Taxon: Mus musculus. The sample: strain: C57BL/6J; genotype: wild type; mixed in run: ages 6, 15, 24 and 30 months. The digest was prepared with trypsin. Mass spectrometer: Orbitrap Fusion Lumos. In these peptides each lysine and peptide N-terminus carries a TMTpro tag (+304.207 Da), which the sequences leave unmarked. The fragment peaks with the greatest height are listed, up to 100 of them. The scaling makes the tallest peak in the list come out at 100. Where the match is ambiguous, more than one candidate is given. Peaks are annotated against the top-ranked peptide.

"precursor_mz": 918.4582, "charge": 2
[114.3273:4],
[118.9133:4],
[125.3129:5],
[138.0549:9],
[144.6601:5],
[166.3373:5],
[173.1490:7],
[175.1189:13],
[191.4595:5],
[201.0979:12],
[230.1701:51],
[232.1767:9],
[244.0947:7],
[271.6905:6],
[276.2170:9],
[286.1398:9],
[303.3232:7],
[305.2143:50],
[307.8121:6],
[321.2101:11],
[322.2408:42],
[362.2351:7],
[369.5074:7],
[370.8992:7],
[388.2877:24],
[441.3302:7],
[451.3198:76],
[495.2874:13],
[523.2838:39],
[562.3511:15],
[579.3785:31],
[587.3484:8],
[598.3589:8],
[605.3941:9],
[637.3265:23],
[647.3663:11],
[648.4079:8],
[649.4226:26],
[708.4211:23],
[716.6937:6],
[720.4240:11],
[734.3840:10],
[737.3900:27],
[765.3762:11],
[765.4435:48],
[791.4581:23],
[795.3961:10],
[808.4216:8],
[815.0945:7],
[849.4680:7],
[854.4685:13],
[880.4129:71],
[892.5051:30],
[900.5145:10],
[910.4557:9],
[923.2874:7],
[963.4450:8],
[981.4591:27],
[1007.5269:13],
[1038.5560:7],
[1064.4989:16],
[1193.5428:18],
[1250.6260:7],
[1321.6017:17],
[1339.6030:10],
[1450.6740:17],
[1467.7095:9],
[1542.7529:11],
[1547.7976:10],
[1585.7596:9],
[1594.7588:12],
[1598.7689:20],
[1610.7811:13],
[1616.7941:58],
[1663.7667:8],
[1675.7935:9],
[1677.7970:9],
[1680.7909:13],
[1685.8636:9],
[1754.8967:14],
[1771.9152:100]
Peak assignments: y1 451.32 | b4 880.41 | tag ion 305.21 | b1 523.28 | y2 579.38 | y5-CH4SO 892.51 | a3 737.39 | b5 981.46 | b2 637.33 | y3 708.42 | y4-CH4SO 791.46 | b7-CH4SO 1193.54 | b8-CH4SO 1321.60 | b6-CH4SO 1064.50 | y2-NH3 562.35 | a1 495.29 | y6-CH4SO 1007.53 | b5-H2O 963.45
Best match: W(diox)NQDTM(ox)EQK
How sure: fairly high
Error: +0.1 ppm
Explained intensity: 38%
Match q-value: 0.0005
Organism: Mus musculus
Neutral mass: 1834.902 Da
Residues the ladder does not order: Q3-D4